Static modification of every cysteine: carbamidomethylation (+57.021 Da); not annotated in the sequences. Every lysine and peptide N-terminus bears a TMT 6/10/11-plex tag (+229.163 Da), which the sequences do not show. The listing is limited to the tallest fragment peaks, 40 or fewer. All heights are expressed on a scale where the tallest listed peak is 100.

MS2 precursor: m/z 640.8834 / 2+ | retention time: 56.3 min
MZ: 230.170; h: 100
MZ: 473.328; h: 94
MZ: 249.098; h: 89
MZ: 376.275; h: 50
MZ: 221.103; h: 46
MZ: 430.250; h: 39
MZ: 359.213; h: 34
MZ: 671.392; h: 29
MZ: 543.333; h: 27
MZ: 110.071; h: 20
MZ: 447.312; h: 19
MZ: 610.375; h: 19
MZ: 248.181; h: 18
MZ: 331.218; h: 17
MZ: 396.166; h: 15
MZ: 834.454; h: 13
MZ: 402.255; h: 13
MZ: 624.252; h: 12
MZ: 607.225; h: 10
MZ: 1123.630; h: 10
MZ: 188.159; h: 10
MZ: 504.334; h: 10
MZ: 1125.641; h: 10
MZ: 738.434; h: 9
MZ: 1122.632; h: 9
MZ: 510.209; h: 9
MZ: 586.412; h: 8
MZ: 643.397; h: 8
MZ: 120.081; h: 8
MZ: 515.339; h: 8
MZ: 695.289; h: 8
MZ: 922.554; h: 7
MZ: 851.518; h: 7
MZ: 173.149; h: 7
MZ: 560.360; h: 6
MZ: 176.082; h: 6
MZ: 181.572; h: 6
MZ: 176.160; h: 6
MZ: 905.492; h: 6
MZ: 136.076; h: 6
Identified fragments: 136.08 imm(Y); 230.17 intact tag; 331.22 a1; 359.21 b1; 376.28 y1; 402.26 a2; 430.25 b2; 447.31 y2; 515.34 a3; 543.33 b3; 610.38 y3; 643.40 a4; 671.39 b4; 738.43 y4; 834.45 b5; 851.52 y5; 905.49 b6; 922.55 y6
Proposed peptides:
#1 EALQYAK | 0.99
Chemical formula: C53[13C]8H99N11[15N]2O16; Calculated mass: 1279.7542 Da; Matched intensity: 50%; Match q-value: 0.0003; From protein: E3 ubiquitin-protein ligase RMND5A (Rmnd5a, Q80YQ8); Protein positions: 212-218; Species: Mus musculus

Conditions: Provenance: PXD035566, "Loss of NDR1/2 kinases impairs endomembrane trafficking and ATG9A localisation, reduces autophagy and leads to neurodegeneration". Material from Mus musculus was analysed. Experimental condition: strain: C57BL/6J background; material: hippocampus; time: postnatal day 20; extract: total proteome (phospho-enrichment flow-through), high-pH reversed-phase fraction; tmt mix: 5 control and 5 Ndr1/2 double knockout hippocampi; fraction: high-pH fraction 4. Digest: trypsin. Instrument: Orbitrap Eclipse (fragmentation by HCD).